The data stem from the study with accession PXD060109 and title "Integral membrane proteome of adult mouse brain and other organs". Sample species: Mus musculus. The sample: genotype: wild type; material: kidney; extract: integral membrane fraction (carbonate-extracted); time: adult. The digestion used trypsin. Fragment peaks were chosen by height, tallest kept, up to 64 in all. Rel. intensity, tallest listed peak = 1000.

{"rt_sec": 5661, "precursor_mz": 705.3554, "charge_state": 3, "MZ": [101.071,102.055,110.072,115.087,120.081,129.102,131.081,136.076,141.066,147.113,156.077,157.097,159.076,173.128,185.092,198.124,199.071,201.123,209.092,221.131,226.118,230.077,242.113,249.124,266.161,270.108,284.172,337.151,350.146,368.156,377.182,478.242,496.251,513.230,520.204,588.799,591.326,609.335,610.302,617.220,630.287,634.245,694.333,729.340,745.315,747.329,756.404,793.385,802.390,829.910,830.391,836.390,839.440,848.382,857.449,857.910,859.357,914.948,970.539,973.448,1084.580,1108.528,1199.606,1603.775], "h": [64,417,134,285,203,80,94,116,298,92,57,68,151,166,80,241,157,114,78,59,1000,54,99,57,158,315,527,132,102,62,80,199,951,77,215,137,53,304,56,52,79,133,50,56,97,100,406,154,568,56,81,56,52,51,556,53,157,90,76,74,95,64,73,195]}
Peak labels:
immonium Q: 101.071
immonium E: 102.055
immonium H: 110.072
immonium Y: 136.076
a2: 173.128
b2: 201.123
y12++: 694.333
y15++: 829.910
y7: 836.390
y8: 973.448
Proposed peptide: SLSPAATVTAELHYEQGSPR
Chance of being right: 0.90
Chemical formula: C91H144N26O32; From protein: Phospholipid transfer protein C2CD2L (C2cd2l, Q80X80); Position in protein: 394-413; Precursor neutral mass: 2113.044 Da; Residues the ladder does not order: S1-L2, S3-A5, A6-V8, T9-L12, Y14-R20
Looks chimeric with: ASEPQPSGYDNLTFLPDHK, charge 3, m/z 706.01; its peaks: y1 147.113, b2 159.076, y2 284.172, y4 496.251, b5 513.230, y5 609.335, y6 756.404, y7 857.449, y8 970.539, y9 1084.580, y10 1199.606, y14 1603.775